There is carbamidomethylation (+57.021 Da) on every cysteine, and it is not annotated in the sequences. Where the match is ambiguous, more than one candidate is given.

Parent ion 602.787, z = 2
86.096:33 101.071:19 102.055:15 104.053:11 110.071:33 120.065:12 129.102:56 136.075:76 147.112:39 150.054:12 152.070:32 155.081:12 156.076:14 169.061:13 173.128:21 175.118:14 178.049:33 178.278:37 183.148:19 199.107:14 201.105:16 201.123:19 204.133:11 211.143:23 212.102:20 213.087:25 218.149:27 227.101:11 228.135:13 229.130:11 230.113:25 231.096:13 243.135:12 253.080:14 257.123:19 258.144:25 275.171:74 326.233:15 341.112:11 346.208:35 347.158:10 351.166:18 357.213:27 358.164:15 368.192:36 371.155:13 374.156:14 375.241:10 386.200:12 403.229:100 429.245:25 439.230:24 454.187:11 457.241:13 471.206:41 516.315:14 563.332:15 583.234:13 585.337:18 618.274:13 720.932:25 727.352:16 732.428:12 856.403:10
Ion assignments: immonium L/I = 86.096 | immonium Q = 101.071 | y1-H2O = 102.055 | y1 = 120.065 | y2-H2O = 230.113 | y2-NH3 = 231.096 | b3 = 357.213 | b7 = 727.352 | b8 = 856.403
Candidate: KLDPGSEETQT
Certainty: moderate
Precursor neutral mass: 1203.559 Da

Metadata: organism=Homo sapiens. The sample: material: conditioned medium; strain: follower subpopulation. Proteins were digested with trypsin. Peptides were fragmented with HCD and the spectra were recorded on Thermo Orbitrap Fusion Lumos Tribrid.